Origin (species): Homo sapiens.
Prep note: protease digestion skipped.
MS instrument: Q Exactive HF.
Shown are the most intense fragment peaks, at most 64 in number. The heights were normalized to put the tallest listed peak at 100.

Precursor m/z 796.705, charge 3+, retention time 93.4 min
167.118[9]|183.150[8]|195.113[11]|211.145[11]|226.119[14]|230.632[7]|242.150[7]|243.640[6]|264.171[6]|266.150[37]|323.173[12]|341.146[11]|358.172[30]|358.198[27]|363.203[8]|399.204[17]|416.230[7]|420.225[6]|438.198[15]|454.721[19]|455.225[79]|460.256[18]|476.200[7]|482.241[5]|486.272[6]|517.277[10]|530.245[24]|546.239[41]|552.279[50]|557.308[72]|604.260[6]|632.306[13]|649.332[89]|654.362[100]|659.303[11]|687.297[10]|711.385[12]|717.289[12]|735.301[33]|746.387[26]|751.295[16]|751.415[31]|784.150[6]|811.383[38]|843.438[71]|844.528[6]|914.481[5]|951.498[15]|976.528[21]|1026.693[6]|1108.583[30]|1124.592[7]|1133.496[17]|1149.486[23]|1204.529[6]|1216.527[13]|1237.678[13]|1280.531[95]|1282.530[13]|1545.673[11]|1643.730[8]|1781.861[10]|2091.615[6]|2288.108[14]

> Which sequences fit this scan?
MGMGVAGMPPFGM[Oxidation]PPAPPPPPPQN
Probability correct: 95%
Also possible: none found

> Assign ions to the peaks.
y3 +PQN at 358.172, y4 +P at 455.225, y5 +P at 552.279, y6 +P at 649.332, y7 +P at 746.387, y8 +P at 843.438, y9 +A at 914.481, y11 +PP at 1108.583, b5 at 476.200, b7 +AG at 604.260, b8 +M at 735.301, b12 at 1133.496, b13 +M[Oxidation] at 1280.531, b16 +PPA at 1545.673, y3-NH3 at 341.146, y4-NH3 at 438.198, y6-NH3 at 632.306, b8-H2O at 717.289, b13-CH4SO at 1216.527, internal-PP-CO at 167.118, internal-PP at 195.113, internal-PQ at 226.119, internal-PPA at 266.150, internal-PPQ at 323.173, internal-PPAP at 363.203, internal-PPFG at 399.204, internal-PPPQ at 420.225, internal-PPAPP at 460.256, internal-PPPPP at 486.272, internal-PPPPQ at 517.277, internal-PPFGM[Oxidation] at 546.239, internal-PPAPPP at 557.308

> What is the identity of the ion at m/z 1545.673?
m/z 1545.673: b16, the first 16 residues (MGMGVAGMPPFGMPPA), charge 1+.